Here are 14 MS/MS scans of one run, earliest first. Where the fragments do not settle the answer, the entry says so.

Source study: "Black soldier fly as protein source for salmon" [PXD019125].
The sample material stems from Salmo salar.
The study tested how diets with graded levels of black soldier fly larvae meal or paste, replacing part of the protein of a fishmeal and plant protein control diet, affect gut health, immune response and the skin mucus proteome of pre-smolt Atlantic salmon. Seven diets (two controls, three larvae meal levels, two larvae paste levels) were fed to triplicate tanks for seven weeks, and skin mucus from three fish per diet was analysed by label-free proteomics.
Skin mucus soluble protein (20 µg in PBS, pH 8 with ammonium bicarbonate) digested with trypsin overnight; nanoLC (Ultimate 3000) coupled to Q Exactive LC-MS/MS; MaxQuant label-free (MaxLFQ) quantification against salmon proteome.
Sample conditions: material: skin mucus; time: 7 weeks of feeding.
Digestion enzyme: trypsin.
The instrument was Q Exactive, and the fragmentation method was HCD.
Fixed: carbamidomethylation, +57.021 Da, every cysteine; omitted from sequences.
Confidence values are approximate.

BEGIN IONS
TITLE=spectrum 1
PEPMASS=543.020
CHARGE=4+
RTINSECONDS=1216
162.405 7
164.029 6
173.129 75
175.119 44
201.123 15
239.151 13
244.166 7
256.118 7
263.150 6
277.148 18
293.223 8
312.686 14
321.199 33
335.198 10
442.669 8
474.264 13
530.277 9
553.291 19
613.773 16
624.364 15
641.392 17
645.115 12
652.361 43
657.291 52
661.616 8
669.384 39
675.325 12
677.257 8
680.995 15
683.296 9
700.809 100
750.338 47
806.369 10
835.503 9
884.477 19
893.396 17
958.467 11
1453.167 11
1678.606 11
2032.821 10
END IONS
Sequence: KGRPMVVSSGMQSMETMRR isolated at M+1
Match probability: 90%
Next best: n/a
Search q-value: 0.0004
Taxon: Salmo salar
Neutral mass: 2168.051 Da (M+1 peak)
Order not shown by the fragments: K1-V6, G10-R18
Assignments:
| m/z | ion |
|---|---|
| 175.119 | y1 |
| 613.773 | y10++ |
| 657.291 | y11++ |
| 700.809 | y12++ |
| 750.338 | y13++ |
| 669.384 | b6 |
| 335.198 | b6++ |
| 675.325 | y5-NH3 |
| 806.369 | y6-NH3 |
| 893.396 | y7-NH3 |
| 553.291 | b5-NH3 |
| 277.148 | b5-NH3++ |
| 652.361 | b6-NH3 |
| 641.392 | a6 |

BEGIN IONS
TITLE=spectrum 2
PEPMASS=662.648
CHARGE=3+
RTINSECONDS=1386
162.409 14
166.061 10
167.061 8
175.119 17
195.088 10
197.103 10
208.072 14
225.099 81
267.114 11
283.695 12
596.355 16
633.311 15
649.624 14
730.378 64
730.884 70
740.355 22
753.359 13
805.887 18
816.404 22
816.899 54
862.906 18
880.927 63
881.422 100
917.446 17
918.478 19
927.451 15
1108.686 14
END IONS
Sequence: SHEGDYRVEQGMPLNPR isolated at M+1
Match probability: 90%
Next best: n/a
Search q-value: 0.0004
Taxon: Salmo salar
Neutral mass: 1984.922 Da (M+1 peak)
Order not shown by the fragments: S1-H2, G4-D5, Y6-M12, P13-P16
Assignments:
| m/z | ion |
|---|---|
| 175.119 | y1 |
| 596.355 | y5 |
| 730.378 | y12++ |
| 816.404 | y14++ |
| 880.927 | y15++ |
| 225.099 | b2 |
| 197.103 | a2 |
| 730.884 | y12++ isotope |
| 816.899 | y14++ isotope |
| 881.422 | y15++ isotope |

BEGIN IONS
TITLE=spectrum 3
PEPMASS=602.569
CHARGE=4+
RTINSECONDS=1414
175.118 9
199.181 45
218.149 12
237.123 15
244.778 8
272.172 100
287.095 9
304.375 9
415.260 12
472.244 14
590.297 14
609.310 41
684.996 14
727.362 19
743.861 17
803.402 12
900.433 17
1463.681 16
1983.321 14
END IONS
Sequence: IIKEVAHELEESKYQHAEPR isolated at M+1
Match probability: 90%
Next best: n/a
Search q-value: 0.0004
Neutral mass: 2406.247 Da (M+1 peak)
Order not shown by the fragments: K3-E8, L9-K13, Y14-Q15, H16-E18
Assignments:
| m/z | ion |
|---|---|
| 175.118 | y1 |
| 272.172 | y2 |
| 609.310 | y5 |
| 900.433 | y7 |
| 743.861 | y12++ |
| 727.362 | y18+++ |
| 199.181 | a2 |

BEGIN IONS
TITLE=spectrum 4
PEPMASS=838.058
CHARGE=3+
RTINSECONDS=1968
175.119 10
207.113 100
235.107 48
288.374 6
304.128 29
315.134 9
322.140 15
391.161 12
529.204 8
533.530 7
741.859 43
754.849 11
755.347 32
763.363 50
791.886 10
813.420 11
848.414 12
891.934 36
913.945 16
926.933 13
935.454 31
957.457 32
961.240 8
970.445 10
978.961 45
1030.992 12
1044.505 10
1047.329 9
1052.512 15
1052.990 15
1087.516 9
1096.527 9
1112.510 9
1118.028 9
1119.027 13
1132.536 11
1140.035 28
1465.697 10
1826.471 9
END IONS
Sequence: SFSSFSSSAVPMGSSR(+0.98)MSSSSVRR
Match probability: 25%
Next best: SFSSFSSSAVPMGSSRMSSSSVR(+0.98)R (15%)
Too few site-determining ions to place the modification firmly.
Neutral mass: 2511.152 Da
Assignments (top candidate):
| m/z | ion |
|---|---|
| 175.119 | y1 |
| 763.363 | y14++ |
| 848.414 | y16++ |
| 891.934 | y17++ |
| 935.454 | y18++ |
| 978.961 | y19++ |
| 235.107 | b2 |
| 322.140 | b3 |
| 754.849 | y14-NH3++ |
| 926.933 | y18-NH3++ |
| 970.445 | y19-NH3++ |
| 304.128 | b3-H2O |
| 391.161 | b4-H2O |
| 207.113 | a2 |

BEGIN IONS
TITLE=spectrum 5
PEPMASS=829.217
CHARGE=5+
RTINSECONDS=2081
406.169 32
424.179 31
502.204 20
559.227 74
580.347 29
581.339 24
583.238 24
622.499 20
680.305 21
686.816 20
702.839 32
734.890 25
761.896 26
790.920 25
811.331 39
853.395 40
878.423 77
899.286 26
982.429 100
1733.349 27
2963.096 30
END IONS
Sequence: LHMVEDGAEPQALTEALGPKPSIPPGTPDDEKVDTSNRK isolated at M+2
Match probability: 55%
Next best: n/a
Neutral mass: 4141.049 Da (M+2 peak)
Assignments:
| m/z | ion |
|---|---|
| 878.423 | y16++ |
| 853.395 | b8 |
| 982.429 | b9 |
| 583.238 | PGTPDD internal |

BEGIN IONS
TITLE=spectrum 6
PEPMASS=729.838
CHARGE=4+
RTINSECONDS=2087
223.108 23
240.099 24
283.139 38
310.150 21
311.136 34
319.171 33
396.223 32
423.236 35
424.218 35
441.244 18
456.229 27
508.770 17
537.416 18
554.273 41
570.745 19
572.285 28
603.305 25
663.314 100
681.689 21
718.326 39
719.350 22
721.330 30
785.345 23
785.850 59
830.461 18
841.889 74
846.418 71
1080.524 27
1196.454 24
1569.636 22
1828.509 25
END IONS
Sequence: QQAIMPGQSYELEDGSTSFKDFHGSR isolated at M+1
Match probability: 90%
Next best: n/a
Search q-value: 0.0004
Neutral mass: 2915.323 Da (M+1 peak)
Order not shown by the fragments: Q1-I4, P6-E11, E13-D14, G15-T17, S18-F19, G24-R26
Assignments:
| m/z | ion |
|---|---|
| 319.171 | y3 |
| 456.229 | y4 |
| 603.305 | y5 |
| 718.326 | y6 |
| 846.418 | y7 |
| 1080.524 | y9 |
| 663.314 | y12++ |
| 785.345 | y14++ |
| 841.889 | y15++ |
| 441.244 | b4 |
| 572.285 | b5 |
| 240.099 | b2-NH3 |
| 310.150 | b3-H2O |
| 311.136 | b3-NH3 |
| 423.236 | b4-H2O |
| 424.218 | b4-NH3 |
| 554.273 | b5-H2O |
| 283.139 | PGQ internal |
| 785.850 | y14++ isotope |

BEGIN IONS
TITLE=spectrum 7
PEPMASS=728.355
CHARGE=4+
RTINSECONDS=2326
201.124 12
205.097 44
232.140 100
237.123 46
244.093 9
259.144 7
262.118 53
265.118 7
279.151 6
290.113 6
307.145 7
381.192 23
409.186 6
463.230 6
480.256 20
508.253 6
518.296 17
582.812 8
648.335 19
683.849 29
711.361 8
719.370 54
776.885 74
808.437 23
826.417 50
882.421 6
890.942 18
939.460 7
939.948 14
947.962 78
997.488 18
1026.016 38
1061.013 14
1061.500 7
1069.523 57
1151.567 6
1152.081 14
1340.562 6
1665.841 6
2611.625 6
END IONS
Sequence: GFGFVTYSGVNEVDAAMEARPHKVDGR isolated at M+1
Match probability: 99%
Next best: n/a
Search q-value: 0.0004
Taxon: Salmo salar
Neutral mass: 2909.391 Da (M+1 peak)
Order not shown by the fragments: G1-F2, T6-Y7, A19-R20, P21-D25, G26-R27
Assignments:
| m/z | ion |
|---|---|
| 232.140 | y2 |
| 808.437 | y7 |
| 518.296 | y9++ |
| 582.812 | y10++ |
| 648.335 | y11++ |
| 683.849 | y12++ |
| 719.370 | y13++ |
| 776.885 | y14++ |
| 826.417 | y15++ |
| 890.942 | y16++ |
| 947.962 | y17++ |
| 997.488 | y18++ |
| 1026.016 | y19++ |
| 1069.523 | y20++ |
| 205.097 | b2 |
| 262.118 | b3 |
| 409.186 | b4 |
| 508.253 | b5 |
| 279.151 | y5-NH3++ |
| 882.421 | y16-NH3++ |
| 939.460 | y17-NH3++ |
| 1061.013 | y20-NH3++ |
| 381.192 | a4 |
| 480.256 | a5 |
| 201.124 | VT internal |
| 237.123 | TY-CO internal |
| 244.093 | NE internal |
| 265.118 | TY internal |

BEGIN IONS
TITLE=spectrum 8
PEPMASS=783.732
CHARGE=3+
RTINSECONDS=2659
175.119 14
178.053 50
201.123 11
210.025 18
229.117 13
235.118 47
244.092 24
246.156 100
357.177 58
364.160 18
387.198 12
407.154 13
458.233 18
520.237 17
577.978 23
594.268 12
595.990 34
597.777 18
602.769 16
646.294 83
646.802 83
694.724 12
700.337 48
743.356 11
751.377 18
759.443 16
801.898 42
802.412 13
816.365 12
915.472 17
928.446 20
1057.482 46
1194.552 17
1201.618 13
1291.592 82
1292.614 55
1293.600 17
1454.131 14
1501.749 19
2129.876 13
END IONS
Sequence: LDQYLLTPLPHELDQNPDAR isolated at M+1
Match probability: 99%
Next best: n/a
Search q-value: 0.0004
Taxon: Salmo salar
Neutral mass: 2348.174 Da (M+1 peak)
Order not shown by the fragments: L1-D2, P8-L9, L13-D14, Q15-N16, P17-D18
Assignments:
| m/z | ion |
|---|---|
| 175.119 | y1 |
| 246.156 | y2 |
| 458.233 | y4 |
| 700.337 | y6 |
| 928.446 | y8 |
| 1057.482 | y9 |
| 1194.552 | y10 |
| 597.777 | y10++ |
| 1291.592 | y11 |
| 646.294 | y11++ |
| 1501.749 | y13 |
| 751.377 | y13++ |
| 801.898 | y14++ |
| 229.117 | b2 |
| 357.177 | b3 |
| 520.237 | b4 |
| 201.123 | a2 |
| 235.118 | PH internal |
| 244.092 | DQ internal |
| 364.160 | PHE internal |
| 407.154 | DQY internal |

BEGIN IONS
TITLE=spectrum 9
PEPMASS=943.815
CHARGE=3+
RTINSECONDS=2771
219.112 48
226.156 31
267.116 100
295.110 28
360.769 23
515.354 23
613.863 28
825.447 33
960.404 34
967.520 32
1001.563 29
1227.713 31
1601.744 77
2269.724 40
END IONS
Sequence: YMACCLLYRGDVVPKDVNSAIAAIK isolated at M+2
Match probability: 60%
Next best: n/a
Neutral mass: 2828.423 Da (M+2 peak)
Assignments:
| m/z | ion |
|---|---|
| 515.354 | y5 |
| 1001.563 | y10 |
| 613.863 | y12++ |
| 295.110 | b2 |
| 1601.744 | b13 |
| 267.116 | a2 |
| 226.156 | PK internal |

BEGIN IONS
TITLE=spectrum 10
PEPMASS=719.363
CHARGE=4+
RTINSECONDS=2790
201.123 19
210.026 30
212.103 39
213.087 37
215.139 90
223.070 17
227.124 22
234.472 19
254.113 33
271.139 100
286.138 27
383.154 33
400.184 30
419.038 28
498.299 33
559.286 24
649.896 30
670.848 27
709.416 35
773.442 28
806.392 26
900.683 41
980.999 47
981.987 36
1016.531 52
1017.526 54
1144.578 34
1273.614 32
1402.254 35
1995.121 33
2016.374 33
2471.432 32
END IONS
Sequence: NGVEIPDAKQTDLAFEQGWQFHLTK isolated at M+2
Match probability: 90%
Next best: n/a
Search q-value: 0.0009
Neutral mass: 2873.423 Da (M+2 peak)
Order not shown by the fragments: N1-V3, I5-F15, G18-W19, Q20-F21, H22-K25
Assignments:
| m/z | ion |
|---|---|
| 498.299 | y4 |
| 773.442 | y6 |
| 1016.531 | y8 |
| 1144.578 | y9 |
| 1273.614 | y10 |
| 271.139 | b3 |
| 400.184 | b4 |
| 254.113 | b3-NH3 |
| 383.154 | b4-NH3 |
| 286.138 | GVE internal |
| 1017.526 | y8 isotope |

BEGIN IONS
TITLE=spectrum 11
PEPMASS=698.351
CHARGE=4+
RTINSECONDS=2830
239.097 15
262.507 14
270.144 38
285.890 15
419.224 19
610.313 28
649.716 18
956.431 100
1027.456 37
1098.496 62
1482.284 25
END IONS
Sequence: STVLSLDWHPNN(+0.98)VLLAAGSSDFKCR isolated at M+2
Match probability: 25%
Next best: STVLSLDWHPN(+0.98)NVLLAAGSSDFKCR isolated at M+2 (25%); STVLSLDWHPNNVLLAAGSSDFKCR isolated at M+3 (5%)
Either deamidation, or the instrument picked a heavier isotope.
Neutral mass: 2789.375 Da (M+2 peak)
Assignments (top candidate):
| m/z | ion |
|---|---|
| 610.313 | y4 |
| 956.431 | y8 |
| 1027.456 | y9 |
| 1098.496 | y10 |
| 270.144 | b3-H2O |

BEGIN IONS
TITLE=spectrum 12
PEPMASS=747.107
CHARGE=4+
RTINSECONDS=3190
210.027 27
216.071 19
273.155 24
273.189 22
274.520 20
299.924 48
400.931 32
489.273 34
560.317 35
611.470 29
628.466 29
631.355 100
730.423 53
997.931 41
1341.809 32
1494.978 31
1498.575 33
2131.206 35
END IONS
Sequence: LTAIDFEKDDDSNFHMDFIVAASNLR isolated at M+1
Match probability: 60%
Next best: n/a
Neutral mass: 2984.399 Da (M+1 peak)
Assignments:
| m/z | ion |
|---|---|
| 560.317 | y5 |
| 631.355 | y6 |
| 730.423 | y7 |
| 997.931 | b17++ |

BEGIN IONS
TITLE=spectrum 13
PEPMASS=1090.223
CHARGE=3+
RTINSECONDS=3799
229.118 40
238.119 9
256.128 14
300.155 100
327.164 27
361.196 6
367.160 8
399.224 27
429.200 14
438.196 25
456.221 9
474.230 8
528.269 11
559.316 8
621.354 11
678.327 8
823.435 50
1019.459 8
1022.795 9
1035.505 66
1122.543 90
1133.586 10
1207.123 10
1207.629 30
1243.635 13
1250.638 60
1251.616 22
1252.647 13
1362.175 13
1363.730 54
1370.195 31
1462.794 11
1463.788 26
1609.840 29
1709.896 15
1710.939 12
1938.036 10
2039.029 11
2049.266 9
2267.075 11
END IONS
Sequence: AVEVEPSAAFLNTNDVFVLKSPDAMFLWR isolated at M+2
Match probability: 99%
Next best: n/a
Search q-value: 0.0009
Taxon: Salmo salar
Neutral mass: 3267.647 Da (M+2 peak)
Order not shown by the fragments: A1-E3, P6-A9, L11-N12, T13-V16, P22-D23, A24-M25, F26-L27, W28-R29
Assignments:
| m/z | ion |
|---|---|
| 361.196 | y2 |
| 621.354 | y4 |
| 823.435 | y6 |
| 1035.505 | y8 |
| 1122.543 | y9 |
| 1250.638 | y10 |
| 1363.730 | y11 |
| 1462.794 | y12 |
| 1609.840 | y13 |
| 2039.029 | y17 |
| 1133.586 | y19++ |
| 1207.123 | y20++ |
| 1370.195 | y24++ |
| 300.155 | b3 |
| 399.224 | b4 |
| 528.269 | b5 |
| 229.118 | VE internal |
| 238.119 | PSA-H2O internal |
| 256.128 | PSA internal |
| 327.164 | PSAA internal |
| 1207.629 | y20++ isotope |
| 1463.788 | y12 isotope |

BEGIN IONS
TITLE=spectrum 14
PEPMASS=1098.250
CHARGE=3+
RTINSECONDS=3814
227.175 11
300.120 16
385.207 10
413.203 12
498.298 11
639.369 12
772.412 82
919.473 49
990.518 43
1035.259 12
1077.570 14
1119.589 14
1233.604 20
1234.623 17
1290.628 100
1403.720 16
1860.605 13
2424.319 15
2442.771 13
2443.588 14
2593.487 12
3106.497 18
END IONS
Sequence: GVKELDLN(+0.98)GPNIPSDLILIGDQAFPLAMNAR
Match probability: 40%
Next best: GVKELDLNGPNIPSDLILIGDQAFPLAMNAR isolated at M+1 (15%)
Either deamidation, or the instrument picked a heavier isotope.
Neutral mass: 3291.728 Da
Assignments (top candidate):
| m/z | ion |
|---|---|
| 772.412 | y7 |
| 919.473 | y8 |
| 990.518 | y9 |
| 1233.604 | y11 |
| 1290.628 | y12 |
| 1403.720 | y13 |
| 1234.623 | b12-NH3 |
| 227.175 | LI internal |
| 300.120 | PSD internal |
| 413.203 | IPSD internal |
| 639.369 | PSDLIL internal |